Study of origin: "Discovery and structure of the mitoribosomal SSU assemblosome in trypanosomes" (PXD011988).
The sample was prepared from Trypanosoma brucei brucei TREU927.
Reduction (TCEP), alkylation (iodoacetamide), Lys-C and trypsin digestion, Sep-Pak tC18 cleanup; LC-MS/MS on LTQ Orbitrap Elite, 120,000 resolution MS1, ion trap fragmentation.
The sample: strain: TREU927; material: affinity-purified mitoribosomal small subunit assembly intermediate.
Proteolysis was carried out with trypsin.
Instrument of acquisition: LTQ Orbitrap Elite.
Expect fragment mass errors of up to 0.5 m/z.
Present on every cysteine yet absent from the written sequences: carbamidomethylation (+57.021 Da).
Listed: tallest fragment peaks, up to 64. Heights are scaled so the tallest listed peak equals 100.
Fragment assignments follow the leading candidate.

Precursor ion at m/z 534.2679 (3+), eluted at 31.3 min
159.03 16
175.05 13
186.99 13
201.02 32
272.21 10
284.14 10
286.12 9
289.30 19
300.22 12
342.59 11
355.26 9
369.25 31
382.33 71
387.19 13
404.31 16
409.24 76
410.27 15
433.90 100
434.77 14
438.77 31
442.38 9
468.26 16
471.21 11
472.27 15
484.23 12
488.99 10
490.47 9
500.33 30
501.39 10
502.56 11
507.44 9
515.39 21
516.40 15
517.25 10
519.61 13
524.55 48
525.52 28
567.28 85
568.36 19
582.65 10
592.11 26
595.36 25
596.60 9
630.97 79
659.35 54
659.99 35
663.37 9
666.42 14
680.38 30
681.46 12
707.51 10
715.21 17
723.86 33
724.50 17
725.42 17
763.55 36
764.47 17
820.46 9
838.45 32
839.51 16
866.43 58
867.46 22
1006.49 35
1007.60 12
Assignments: 630.97 -> y11++ | 409.24 -> y3 | 382.33 -> y6++ | 659.35 -> y12++ | 763.55 -> y6 | 1006.49 -> b11 | 723.86 -> y13++ | 838.45 -> b9 | 438.77 -> y7++ | 595.36 -> y4 | 764.47 -> y6 isotope | 725.42 -> b8 | 839.51 -> b9 isotope | 468.26 -> b10++ | 159.03 -> imm W | 410.27 -> y3 isotope | 666.42 -> y5 | 175.05 -> y1 | 1007.60 -> b11 isotope | 284.14 -> b3 | 582.65 -> y10++ | 820.46 -> b9-H2O
Shortlist:
1) GPEGPTGELPAWPHR	secure
Calculated monoisotopic mass: 1599.7794 Da; Bond coverage: 10 of 14; From protein: Uncharacterized protein (Tb04.3I12.420, Q583E6); Organism: Trypanosoma brucei; Precursor neutral mass: 1599.782 Da; Residues whose order the peaks leave open: G1-P2, T6-E8, P13-H14